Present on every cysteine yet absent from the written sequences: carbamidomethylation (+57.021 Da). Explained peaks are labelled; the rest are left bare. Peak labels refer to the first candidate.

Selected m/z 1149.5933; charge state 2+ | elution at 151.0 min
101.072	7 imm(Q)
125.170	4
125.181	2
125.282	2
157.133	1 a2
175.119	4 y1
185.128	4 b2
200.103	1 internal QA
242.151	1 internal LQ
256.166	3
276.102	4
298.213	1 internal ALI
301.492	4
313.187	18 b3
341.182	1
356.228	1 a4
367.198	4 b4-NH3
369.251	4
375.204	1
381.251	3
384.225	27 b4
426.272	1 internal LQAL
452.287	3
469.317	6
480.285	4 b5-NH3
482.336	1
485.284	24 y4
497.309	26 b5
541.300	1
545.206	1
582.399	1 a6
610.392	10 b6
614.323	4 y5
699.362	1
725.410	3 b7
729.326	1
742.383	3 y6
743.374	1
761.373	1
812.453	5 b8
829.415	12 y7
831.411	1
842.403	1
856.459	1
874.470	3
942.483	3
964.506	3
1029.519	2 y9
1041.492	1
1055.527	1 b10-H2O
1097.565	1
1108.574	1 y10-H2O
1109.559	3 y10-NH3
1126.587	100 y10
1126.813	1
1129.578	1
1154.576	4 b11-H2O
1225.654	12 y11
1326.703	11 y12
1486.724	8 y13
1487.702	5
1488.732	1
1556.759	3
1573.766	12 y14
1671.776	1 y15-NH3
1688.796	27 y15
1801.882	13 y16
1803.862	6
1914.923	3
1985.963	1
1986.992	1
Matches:
#1 ALQALIDSCTVPSLSQEPNVR, 99%
Modifications: only the fixed ones
Calculated mass: 2297.1685 Da
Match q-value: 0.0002
Measured neutral mass: 2297.172 Da
Peptide ends: one end was not made by the enzyme

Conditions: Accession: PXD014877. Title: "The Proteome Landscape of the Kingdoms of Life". Experimental condition: organism: Gallus gallus; fraction: high-pH fraction 7. For digestion, trypsin was used. Precursors were fragmented using HCD; instrument: Q Exactive.